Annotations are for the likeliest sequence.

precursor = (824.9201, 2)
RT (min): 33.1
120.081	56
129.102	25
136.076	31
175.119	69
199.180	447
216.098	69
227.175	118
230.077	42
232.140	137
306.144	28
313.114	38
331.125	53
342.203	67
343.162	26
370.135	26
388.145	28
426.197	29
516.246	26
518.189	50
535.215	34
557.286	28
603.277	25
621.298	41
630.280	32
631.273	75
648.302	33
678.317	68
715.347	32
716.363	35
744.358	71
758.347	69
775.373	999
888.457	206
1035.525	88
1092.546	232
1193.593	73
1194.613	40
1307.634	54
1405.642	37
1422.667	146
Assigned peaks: 175.119 y(1) +R; 232.140 y(2) +G; 621.298 y(5) +PYE; 678.317 y(6) +G; 775.373 y(7) +P; 888.457 y(8) +L; 1035.525 y(9) +F; 1092.546 y(10) +G; 1193.593 y(11) +T; 1307.634 y(12) +N; 1422.667 y(13) +D; 227.175 b(2) +II; 342.203 b(3) +D; 758.347 y(7)-NH3; 1405.642 y(13)-NH3; 744.358 b(7)-NH3; 199.180 a(2); 216.098 int. NT; 230.077 int. DN; 306.144 int. TGF; 313.114 int. DNT-H2O; 331.125 int. DNT; 343.162 int. IDN; 388.145 int. DNTG; 120.081 F immonium; 136.076 Y immonium
Peptide: IIDNTGFLPGPYEGR
Reliability: 99%
Molecular formula: C75H113N19O23
Monoisotopic mass: 1647.8257 Da
Precursor error: -0.0 ppm
Share of listed intensity explained: 87%
Bonds covered: 11 of 14
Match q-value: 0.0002
Protein match: Polymeric immunoglobulin receptor (PIGR, A0A8V1ACV0)
Protein positions: 307-321
Neutral mass: 1647.826 Da
Order taken from the database: P11-E13

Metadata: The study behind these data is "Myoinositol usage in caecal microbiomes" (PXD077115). Sampled organism(s): Gallus gallus. Experimental condition: material: enrichment culture cell pellet from caecal digesta; treatment: 13C-labelled myo-inositol, 1 mM; dose: 1 mM; time: 8 hour incubation; medium: anaerobic minimal medium, 39 °C. Digest: trypsin. Instrument = Q Exactive HF; fragmentation = HCD.